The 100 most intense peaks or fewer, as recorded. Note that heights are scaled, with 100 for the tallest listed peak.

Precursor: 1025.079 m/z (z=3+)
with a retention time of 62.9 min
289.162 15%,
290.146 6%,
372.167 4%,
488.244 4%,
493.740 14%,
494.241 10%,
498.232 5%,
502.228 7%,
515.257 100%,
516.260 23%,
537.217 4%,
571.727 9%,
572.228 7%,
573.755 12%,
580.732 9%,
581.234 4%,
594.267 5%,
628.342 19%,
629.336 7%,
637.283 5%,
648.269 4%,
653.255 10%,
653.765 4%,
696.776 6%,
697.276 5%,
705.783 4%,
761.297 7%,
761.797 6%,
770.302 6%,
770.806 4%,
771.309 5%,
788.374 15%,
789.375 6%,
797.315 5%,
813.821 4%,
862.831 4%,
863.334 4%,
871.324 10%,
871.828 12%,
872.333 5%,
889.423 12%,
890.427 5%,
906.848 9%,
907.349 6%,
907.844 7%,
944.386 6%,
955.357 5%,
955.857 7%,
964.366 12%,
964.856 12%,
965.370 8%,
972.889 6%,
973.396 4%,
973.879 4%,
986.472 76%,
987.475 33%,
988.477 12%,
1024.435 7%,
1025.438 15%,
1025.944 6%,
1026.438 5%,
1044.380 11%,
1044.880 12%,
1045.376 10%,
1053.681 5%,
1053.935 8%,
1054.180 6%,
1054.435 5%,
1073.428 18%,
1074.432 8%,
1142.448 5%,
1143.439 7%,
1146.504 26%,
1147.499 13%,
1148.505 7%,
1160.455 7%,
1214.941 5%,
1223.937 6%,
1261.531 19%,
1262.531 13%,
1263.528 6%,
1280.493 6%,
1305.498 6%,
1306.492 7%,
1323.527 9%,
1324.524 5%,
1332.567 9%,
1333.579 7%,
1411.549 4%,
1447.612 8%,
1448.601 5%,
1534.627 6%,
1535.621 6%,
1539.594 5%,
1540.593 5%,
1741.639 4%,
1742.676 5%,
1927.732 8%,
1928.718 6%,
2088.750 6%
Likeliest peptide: SFHQHC(cam)FESYSESDADC(cam)PTC(cam)LPENR
Chance of being right: 99%
Elemental formula: C127H181N37O47S3
Theoretical neutral mass: 3072.2073 Da
Bonds covered: 19 of 24
Neutral mass: 3072.215 Da
Residues whose order the peaks leave open: S1-H3, Q4-H5, P22-E23, N24-R25
Assignments: y2 (289.16) | b3 (372.17) | y8^2 (493.74) | y8^2 isotope (494.24) | y4-NH3 (498.23) | y4 (515.26) | y4 isotope (516.26) | b8^2 (537.22) | b9-H2O^2 (571.73) | b9-H2O^2 isotope (572.23) | y9^2 (573.76) | b9^2 (580.73) | b9^2 isotope (581.23) | y5 (628.34) | b5 (637.28) | b10-H2O^2 (653.26) | b11-H2O^2 (696.78) | b11-H2O^2 isotope (697.28) | b11^2 (705.78) | b12-H2O^2 (761.30) | b12-H2O^2 isotope (761.80) | b12^2 (770.30) | b12^2 isotope (770.81) | b12^2 2nd isotope (771.31) | y6 (788.37) | y6 isotope (789.38) | b6 (797.32) | b13^2 (813.82) | b14-NH3^2 (862.83) | b14-NH3^2 isotope (863.33) | b14^2 (871.32) | b14^2 isotope (871.83) | b14^2 2nd isotope (872.33) | y7 (889.42) | y7 isotope (890.43) | b15^2 (906.85) | b15^2 isotope (907.35) | b15^2 2nd isotope (907.84) | b7 (944.39) | b16-H2O^2 (955.36) | b16-NH3^2 (955.86) | b16^2 (964.37) | y8 (986.47) | y8 isotope (987.48) | y8 2nd isotope (988.48) | b17^2 (1044.38) | b17^2 isotope (1044.88) | b17^2 2nd isotope (1045.38) | b8 (1073.43) | b8 isotope (1074.43) | b9-H2O (1142.45) | b19^2 (1143.44) | y9 (1146.50) | y9 isotope (1147.50) | y9 2nd isotope (1148.51) | b9 (1160.46) | b20-NH3^2 (1214.94) | y10 (1261.53) | y10 isotope (1262.53) | y10 2nd isotope (1263.53) | b10-H2O (1305.50) | b10-NH3 (1306.49) | b10 (1323.53) | b10 isotope (1324.52) | y11 (1332.57) | y11 isotope (1333.58) | y23-NH3^2 (1411.55) | y12 (1447.61) | y13 (1534.63) | y13 isotope (1535.62) | b12 (1539.59) | b12 isotope (1540.59) | b14 (1741.64) | b16 (1927.73)

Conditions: Species of origin: Homo sapiens. Sample details: material: peripheral blood mononuclear cell nuclear extract; treatment: none (nuclear proteome); extract: nuclear extract, FASP digest; method: label-free, SAX fractionation; fraction: SAX pH 3. The method of fragmentation was HCD.